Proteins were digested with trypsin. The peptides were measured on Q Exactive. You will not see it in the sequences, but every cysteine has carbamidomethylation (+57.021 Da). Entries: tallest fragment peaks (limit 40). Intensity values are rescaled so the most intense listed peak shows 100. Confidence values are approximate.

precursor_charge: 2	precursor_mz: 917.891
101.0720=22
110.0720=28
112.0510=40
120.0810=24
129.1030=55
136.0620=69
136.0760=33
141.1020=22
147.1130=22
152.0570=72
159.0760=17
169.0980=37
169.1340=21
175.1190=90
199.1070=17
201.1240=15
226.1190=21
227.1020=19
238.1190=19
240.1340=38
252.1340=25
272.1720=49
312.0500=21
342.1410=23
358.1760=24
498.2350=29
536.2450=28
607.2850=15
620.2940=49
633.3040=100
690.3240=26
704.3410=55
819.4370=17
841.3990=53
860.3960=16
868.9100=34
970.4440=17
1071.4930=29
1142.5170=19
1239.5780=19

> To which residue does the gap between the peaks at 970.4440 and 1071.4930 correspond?
Delta = 101.0490; match: threonine (T) (residue mass 101.0477).

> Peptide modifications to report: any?
Yes. Modification(s): cyclisation to pyroglutamate on the N-terminus and phosphorylation on T5.

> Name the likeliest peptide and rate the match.
[Gln->pyro-Glu]-QFVGT[Phospho]PATEHAPTMER
Estimated probability: 0.99

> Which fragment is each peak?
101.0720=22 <Imm-Q>
110.0720=28 <Imm-H>
112.0510=40 <?>
120.0810=24 <Imm-F>
129.1030=55 <?>
136.0620=69 <?>
136.0760=33 <?>
141.1020=22 <internal PA-CO>
147.1130=22 <?>
152.0570=72 <?>
159.0760=17 <?>
169.0980=37 <internal PA>
169.1340=21 <?>
175.1190=90 <y1>
199.1070=17 <internal PT>
201.1240=15 <?>
226.1190=21 <?>
227.1020=19 <?>
238.1190=19 <?>
240.1340=38 <?>
252.1340=25 <?>
272.1720=49 <?>
312.0500=21 <?>
342.1410=23 <?>
358.1760=24 <b3>
498.2350=29 <b5-H3PO4>
536.2450=28 <y4>
607.2850=15 <internal PATEHA>
620.2940=49 <y11++>
633.3040=100 <y5>
690.3240=26 <y13-H3PO4++>
704.3410=55 <y6>
819.4370=17 <?>
841.3990=53 <y7>
860.3960=16 <?>
868.9100=34 <parent-H3PO4++>
970.4440=17 <y8>
1071.4930=29 <y9>
1142.5170=19 <y10>
1239.5780=19 <y11>

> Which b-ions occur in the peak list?
b3.